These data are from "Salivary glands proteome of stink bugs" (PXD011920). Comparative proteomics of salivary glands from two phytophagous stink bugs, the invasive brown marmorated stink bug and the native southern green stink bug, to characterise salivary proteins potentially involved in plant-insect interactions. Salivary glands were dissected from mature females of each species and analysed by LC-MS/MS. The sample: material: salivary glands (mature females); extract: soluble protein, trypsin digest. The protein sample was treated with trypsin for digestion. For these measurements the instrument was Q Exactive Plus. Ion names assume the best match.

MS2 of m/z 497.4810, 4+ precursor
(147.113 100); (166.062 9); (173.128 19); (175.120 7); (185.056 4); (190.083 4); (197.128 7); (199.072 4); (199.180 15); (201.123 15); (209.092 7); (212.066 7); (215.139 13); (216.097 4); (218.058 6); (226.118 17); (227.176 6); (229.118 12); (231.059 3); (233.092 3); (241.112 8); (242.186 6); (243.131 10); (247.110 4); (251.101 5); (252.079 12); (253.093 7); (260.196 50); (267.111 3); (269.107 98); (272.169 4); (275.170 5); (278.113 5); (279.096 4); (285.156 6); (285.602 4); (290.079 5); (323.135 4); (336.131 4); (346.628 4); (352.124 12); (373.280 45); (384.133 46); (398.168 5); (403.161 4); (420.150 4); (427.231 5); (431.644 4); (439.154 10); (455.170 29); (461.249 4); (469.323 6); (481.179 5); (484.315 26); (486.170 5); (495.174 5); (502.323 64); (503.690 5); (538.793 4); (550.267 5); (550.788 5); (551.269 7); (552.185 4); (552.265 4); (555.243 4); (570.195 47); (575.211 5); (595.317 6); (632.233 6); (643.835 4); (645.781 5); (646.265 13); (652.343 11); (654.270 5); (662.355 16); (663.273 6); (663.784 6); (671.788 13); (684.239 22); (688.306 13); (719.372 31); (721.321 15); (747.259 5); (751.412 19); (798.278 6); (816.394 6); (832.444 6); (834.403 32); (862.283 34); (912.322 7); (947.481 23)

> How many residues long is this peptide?
Length: 17 residues.

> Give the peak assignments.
{"147.11": "y1", "199.18": "int LI-CO", "201.12": "int LD-CO", "215.14": "int EL-CO", "218.06": "int GC[+57.0215]", "227.18": "int LI", "229.12": "int LD", "241.11": "a2", "242.19": "y2-H2O", "243.13": "int EL", "253.09": "int HD", "260.20": "y2", "269.11": "b2", "285.60": "b5²⁺", "290.08": "int C[+57.0215]E", "373.28": "y3", "384.13": "b3", "403.16": "int C[+57.0215]EL", "439.15": "int HDAD", "455.17": "b4", "484.32": "y4-H2O", "502.32": "y4", "552.19": "b5-H2O", "570.20": "b5", "595.32": "y10²⁺", "652.34": "y11²⁺", "654.27": "b12-H2O²⁺", "662.36": "y5", "663.27": "b12²⁺", "684.24": "b6", "719.37": "y6", "798.28": "b7", "816.39": "y7-H2O", "834.40": "y7", "912.32": "b8", "947.48": "y8"}

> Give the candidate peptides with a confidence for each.
MHDADNNNKLDGC[+57.0215]ELIK
How sure: 0.99

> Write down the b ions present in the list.
b2, b3, b4, b5, b6, b7, b8 and b12.